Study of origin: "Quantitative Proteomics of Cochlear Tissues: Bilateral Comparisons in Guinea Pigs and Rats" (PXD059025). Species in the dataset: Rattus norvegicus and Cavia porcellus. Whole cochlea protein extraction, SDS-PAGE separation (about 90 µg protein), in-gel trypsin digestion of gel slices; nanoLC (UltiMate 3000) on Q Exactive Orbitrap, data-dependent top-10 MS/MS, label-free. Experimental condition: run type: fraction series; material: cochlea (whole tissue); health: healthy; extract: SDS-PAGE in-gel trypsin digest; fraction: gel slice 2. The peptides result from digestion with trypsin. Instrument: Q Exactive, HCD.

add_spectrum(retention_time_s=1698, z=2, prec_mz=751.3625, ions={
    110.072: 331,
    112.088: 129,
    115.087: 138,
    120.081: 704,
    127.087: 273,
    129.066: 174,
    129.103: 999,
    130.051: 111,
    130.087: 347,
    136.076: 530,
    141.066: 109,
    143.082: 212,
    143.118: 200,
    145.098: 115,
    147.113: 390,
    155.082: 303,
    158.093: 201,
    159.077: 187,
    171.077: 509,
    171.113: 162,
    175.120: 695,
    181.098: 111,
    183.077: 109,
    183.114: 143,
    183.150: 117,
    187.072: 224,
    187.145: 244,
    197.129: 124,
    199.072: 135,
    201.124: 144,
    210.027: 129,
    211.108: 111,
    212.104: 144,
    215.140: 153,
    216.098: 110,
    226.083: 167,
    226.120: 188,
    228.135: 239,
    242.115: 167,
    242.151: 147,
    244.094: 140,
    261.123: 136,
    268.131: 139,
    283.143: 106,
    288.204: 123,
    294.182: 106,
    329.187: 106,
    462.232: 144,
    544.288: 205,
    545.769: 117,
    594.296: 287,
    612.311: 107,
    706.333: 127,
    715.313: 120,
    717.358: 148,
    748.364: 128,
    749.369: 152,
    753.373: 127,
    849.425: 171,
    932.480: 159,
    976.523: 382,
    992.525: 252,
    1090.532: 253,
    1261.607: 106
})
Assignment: GSP[Oxidation]GPP[Oxidation]GATGFP[Oxidation]GAAGR
Posterior probability: 40%
Peaks accounted for: immonium R-NH3 = 112.088, immonium F = 120.081, y(1)-NH3+ = 158.093, y(1)+ = 175.120, int. P[Oxidation]GA = 242.115, int. P[Oxidation]GP = 268.131, y(6)+ = 544.288, y(12)++ = 545.769, y(13)++ = 594.296, y(9)+ = 849.425, y(12)+ = 1090.532